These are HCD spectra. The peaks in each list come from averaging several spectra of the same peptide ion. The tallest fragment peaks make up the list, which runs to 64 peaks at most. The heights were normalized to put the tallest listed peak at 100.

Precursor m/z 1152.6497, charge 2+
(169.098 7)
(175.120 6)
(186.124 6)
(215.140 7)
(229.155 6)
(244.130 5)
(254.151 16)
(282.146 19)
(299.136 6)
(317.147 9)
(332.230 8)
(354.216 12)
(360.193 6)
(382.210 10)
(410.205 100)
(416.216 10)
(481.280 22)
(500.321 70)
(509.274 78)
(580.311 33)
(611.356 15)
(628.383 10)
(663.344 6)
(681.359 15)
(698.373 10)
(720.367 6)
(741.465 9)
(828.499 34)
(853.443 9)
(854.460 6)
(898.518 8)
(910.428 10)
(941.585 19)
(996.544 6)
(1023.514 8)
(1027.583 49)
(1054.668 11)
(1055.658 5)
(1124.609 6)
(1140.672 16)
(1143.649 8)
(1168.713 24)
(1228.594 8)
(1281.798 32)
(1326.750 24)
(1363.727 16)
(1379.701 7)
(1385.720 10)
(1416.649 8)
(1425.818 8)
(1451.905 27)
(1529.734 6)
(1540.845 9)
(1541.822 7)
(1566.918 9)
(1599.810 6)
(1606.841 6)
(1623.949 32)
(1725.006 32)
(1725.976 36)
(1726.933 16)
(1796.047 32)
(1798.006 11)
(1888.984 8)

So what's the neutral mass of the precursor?
Multiplying (m/z − 1.00728) by 2 gives a neutral mass of 2303.285 Da.

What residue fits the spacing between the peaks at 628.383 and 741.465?
The step is 113.082; leucine or isoleucine (L/I) has residue mass 113.084 and matches it.

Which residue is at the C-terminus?
Residue: lysine (K).

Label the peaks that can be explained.
332.230 = y3; 500.321 = y5; 628.383 = y6; 741.465 = y7; 828.499 = y8; 941.585 = y9; 1054.668 = y10; 1168.713 = y11; 1281.798 = y12; 1451.905 = y14; 1566.918 = y15; 1623.949 = y16; 1725.006 = y17; 1796.047 = y18; 898.518 = y18++; 282.146 = b3; 410.205 = b4; 509.274 = b5; 580.311 = b6; 681.359 = b7; 910.428 = b10; 1023.514 = b11; 1363.727 = b14; 611.356 = y6-NH3; 663.344 = b7-H2O; 720.367 = b8-H2O; 254.151 = a3; 382.210 = a4; 481.280 = a5; 1143.649 = p-H2O++; 169.098 = int PA; 186.124 = int GK; 354.216 = int PAGK; 1055.658 = y10 iso1

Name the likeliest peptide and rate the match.
#1 Q[-17.0265]GIQVATGDGILNLLSLQPAGKK [99%]

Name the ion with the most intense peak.
That peak, m/z 410.205, is b4: the first 4 residues (QGIQ), charge 1+.